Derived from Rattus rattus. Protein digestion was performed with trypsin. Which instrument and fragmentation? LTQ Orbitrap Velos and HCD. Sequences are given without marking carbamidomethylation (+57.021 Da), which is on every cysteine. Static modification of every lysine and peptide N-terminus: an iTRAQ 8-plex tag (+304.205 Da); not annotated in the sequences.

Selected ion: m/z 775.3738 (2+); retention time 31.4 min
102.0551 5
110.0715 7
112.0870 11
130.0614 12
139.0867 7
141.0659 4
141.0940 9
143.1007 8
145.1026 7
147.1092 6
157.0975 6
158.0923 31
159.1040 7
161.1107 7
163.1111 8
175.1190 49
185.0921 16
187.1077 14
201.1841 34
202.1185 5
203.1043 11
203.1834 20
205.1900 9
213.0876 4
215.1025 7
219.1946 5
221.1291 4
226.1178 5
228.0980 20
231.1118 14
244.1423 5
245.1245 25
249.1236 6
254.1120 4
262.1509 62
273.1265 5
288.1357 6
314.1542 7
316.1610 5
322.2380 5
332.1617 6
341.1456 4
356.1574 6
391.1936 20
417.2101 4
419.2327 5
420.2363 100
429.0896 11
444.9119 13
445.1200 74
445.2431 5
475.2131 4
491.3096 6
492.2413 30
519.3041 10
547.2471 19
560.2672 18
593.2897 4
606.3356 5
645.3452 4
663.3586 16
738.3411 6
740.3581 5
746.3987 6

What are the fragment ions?
102.0551 -> immonium E | 112.0870 -> immonium R-NH3 | 158.0923 -> y1-NH3 | 175.1190 -> y1 | 185.0921 -> TT-H2O internal | 187.1077 -> VS internal | 203.1043 -> TT internal | 221.1291 -> FT-CO internal | 231.1118 -> FT-H2O internal | 244.1423 -> y2-H2O | 245.1245 -> y2-NH3 | 249.1236 -> FT internal | 262.1509 -> y2 | 391.1936 -> y3 | 420.2363 -> b1 | 475.2131 -> y4-NH3 | 491.3096 -> a2 | 492.2413 -> y4 | 519.3041 -> b2 | 593.2897 -> y5 | 606.3356 -> b3 | 645.3452 -> b4-H2O | 663.3586 -> b4 | 740.3581 -> y6 | 746.3987 -> b5-CH4SO

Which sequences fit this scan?
DVSGM(+15.99)FTTESR [very strong]

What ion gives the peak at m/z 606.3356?
m/z 606.3356 is identified as b3, representing the first 3 residues (DVS), charge 1+.

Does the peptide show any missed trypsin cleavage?
Zero.

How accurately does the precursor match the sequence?
Theoretical m/z 775.3771; mass error -4.3 ppm.